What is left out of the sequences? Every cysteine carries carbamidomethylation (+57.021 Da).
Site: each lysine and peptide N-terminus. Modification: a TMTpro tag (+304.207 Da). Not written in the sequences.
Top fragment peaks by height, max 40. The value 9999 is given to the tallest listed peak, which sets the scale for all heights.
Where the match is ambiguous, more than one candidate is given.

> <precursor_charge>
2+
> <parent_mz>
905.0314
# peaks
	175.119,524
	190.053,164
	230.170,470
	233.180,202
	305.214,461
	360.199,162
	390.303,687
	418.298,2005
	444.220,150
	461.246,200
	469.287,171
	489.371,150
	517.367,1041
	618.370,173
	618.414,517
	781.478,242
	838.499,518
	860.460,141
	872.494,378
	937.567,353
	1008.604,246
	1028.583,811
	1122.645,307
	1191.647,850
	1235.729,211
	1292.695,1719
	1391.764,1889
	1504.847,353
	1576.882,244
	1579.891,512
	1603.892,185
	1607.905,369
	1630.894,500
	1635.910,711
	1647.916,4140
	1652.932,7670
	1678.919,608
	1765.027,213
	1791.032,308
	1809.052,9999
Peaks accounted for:
mz,ion
175.119,y1 +R
360.199,y3 +GQ
461.246,y4 +T
872.494,y8
1028.583,y10 +GV
1191.647,y11 +Y
1292.695,y12 +T
1391.764,y13 +V
418.298,b1 +L
517.367,b2 +V
618.414,b3 +T
781.478,b4 +Y
838.499,b5 +G
937.567,b6 +V
1008.604,b7 +A
1122.645,b8 +N
1235.729,b9 +L
444.220,y4-NH3
390.303,a1
489.371,a2
1809.052,prec
305.214,cleaved tag
Putative peptide: LVTYGVANLLTGQR, confident
Formula: C75[13C]7H138N20[15N]2O23 | Precursor error: +0.1 ppm | Intensity explained: 58% | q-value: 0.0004 | Protein: Synaptic vesicle membrane protein VAT-1 homolog isoform X2 (VAT1, A0A9F5IHX6) | Species: Python bivittatus | Precursor neutral mass: 1808.048 Da

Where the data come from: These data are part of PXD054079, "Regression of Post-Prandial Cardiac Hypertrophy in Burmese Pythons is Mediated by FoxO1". Species sampled: Python bivittatus. Sample details: material: heart ventricle tissue; mixed: pooled feeding timepoints (TMT multiplex). Protein digestion was performed with trypsin. The instrument was Q Exactive HF-X. Fragments with a clear isotope pattern were recalculated as singly charged ions.